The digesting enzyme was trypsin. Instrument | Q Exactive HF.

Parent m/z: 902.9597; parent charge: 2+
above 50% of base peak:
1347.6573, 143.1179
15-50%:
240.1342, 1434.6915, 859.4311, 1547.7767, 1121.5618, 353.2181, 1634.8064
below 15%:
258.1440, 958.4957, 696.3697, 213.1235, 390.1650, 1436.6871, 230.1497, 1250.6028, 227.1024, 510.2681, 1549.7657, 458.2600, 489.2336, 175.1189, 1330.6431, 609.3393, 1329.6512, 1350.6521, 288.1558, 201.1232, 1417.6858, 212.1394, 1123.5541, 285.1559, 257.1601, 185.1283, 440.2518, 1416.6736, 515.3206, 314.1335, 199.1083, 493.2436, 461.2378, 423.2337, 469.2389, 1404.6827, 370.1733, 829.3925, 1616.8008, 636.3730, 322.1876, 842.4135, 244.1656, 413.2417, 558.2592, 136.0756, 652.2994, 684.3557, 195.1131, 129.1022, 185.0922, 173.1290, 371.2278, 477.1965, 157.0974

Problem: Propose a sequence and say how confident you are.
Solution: [Carbamidomethyl]-ISLSPEYVYSVSTFR (85%)

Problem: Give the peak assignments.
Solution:
  136.0756 Imm-Y
  143.1179 a1
  157.0974 internal-SP-CO
  173.1290 internal-SL-CO
  175.1189 y1
  185.0922 internal-SP
  199.1083 internal-PE-CO
  201.1232 internal-SL
  227.1024 internal-PE
  230.1497 a2
  240.1342 b2-H2O
  258.1440 b2
  288.1558 internal-SLS
  314.1335 internal-SPE
  322.1876 y2
  353.2181 b3-H2O
  371.2278 b3
  390.1650 internal-PEY
  423.2337 y3
  440.2518 b4-H2O
  458.2600 b4
  477.1965 internal-SPEY
  489.2336 internal-PEYV
  493.2436 y4-NH3
  510.2681 y4
  609.3393 y5
  652.2994 internal-PEYVY
  684.3557 b6
  696.3697 y6
  842.4135 y7-NH3
  859.4311 y7
  958.4957 y8
  1121.5618 y9
  1250.6028 y10
  1329.6512 y11-H2O
  1330.6431 y11-NH3
  1347.6573 y11
  1416.6736 y12-H2O
  1417.6858 y12-H2O iso1
  1434.6915 y12
  1547.7767 y13
  1616.8008 y14-H2O
  1634.8064 y14

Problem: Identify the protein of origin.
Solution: Collagen alpha-3(VI) chain (Col6a3, E9PWQ3), residues 1378 to 1392.